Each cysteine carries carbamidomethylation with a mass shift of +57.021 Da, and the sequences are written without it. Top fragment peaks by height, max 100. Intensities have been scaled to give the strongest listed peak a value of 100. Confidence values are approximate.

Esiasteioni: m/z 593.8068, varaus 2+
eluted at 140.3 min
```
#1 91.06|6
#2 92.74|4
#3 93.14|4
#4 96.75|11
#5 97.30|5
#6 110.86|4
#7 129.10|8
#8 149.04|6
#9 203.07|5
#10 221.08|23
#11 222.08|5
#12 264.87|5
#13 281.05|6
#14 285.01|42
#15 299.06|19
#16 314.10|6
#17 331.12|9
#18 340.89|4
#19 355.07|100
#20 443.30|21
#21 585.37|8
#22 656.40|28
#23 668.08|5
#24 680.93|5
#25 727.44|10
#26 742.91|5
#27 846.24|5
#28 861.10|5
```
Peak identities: [(129.10, "y1-H2O"), (314.10, "b3-H2O"), (331.12, "int SDQ"), (443.30, "y4"), (585.37, "y6"), (656.40, "y7"), (727.44, "y8")]
Leading candidate: (+42.01)-SSDQAAAAPAKK
Match confidence: strong, 90%
Mods: acetylation on the N-terminus
Chemical formula: C49H83N15O19
Theoretical neutral mass: 1185.5990 Da
Protein: H15 domain-containing protein (TRIADDRAFT_53828, B3RQA0)
Protein positions: 2-13

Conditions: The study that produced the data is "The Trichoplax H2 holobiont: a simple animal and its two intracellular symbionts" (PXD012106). The biological material was derived from Trichoplax sp. H2. Recorded for this sample: material: whole animals. The peptides come from proteins digested with trypsin. Acquisition details: instrument Q Exactive, fragmentation HCD.